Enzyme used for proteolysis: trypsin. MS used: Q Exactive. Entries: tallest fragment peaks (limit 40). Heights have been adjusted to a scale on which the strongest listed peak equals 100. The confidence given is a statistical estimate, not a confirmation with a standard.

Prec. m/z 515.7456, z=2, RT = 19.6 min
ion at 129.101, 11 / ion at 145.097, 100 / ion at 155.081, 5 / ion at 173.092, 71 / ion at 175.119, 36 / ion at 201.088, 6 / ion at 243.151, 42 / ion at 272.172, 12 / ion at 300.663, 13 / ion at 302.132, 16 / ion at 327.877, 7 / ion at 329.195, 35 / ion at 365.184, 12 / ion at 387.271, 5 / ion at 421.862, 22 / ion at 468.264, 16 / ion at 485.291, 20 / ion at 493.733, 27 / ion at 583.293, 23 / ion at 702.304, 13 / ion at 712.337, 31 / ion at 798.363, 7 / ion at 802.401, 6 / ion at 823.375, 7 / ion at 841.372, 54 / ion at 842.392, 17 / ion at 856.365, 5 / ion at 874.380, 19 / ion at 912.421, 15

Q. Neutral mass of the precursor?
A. That works out to 1029.477 Da: (m/z − 1.00728) × 2.

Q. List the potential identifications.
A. TAEEDRGPR (confidence 90%)

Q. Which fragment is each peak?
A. 145.097: a2; 155.081: b2-H2O; 173.092: b2; 175.119: y1; 201.088: int AE; 243.151: y4 2+; 272.172: y2; 300.663: y5 2+; 302.132: b3; 329.195: y3; 365.184: y6 2+; 468.264: y4-NH3; 485.291: y4; 583.293: y5-NH3; 702.304: b6; 712.337: y6-NH3; 841.372: y7-NH3; 856.365: b8; 912.421: y8-NH3